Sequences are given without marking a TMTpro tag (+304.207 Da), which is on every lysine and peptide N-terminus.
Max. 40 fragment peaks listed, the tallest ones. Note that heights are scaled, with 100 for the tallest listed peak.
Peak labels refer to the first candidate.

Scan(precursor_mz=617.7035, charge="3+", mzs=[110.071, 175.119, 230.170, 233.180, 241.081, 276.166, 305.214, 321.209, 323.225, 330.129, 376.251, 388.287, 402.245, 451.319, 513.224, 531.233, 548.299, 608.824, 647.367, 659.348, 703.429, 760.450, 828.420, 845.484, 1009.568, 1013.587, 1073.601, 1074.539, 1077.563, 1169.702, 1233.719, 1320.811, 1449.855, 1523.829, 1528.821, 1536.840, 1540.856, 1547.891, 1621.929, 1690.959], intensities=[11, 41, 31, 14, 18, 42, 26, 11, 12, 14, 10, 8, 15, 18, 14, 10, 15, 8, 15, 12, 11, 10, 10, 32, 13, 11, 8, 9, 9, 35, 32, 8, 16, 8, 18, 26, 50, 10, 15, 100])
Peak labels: y1 = 175.119; y3 = 402.245; y5 = 659.348; b2 = 548.299; b3 = 647.367; b4 = 760.450; b6 = 1320.811; b7 = 1449.855; whole tag = 305.214
Shortlist:
1. NEVLKQEVQR | 0.99
Mods: only the fixed ones | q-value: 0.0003

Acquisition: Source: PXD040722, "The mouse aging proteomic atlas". Taxon: Mus musculus. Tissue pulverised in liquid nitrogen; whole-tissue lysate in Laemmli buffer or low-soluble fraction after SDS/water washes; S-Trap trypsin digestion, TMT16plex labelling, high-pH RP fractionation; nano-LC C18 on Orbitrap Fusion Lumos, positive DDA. Sample conditions: strain: C57BL/6J; genotype: wild type; mixed in run: ages 6, 15, 24 and 30 months. Digestion: trypsin. Instrument = Orbitrap Fusion Lumos.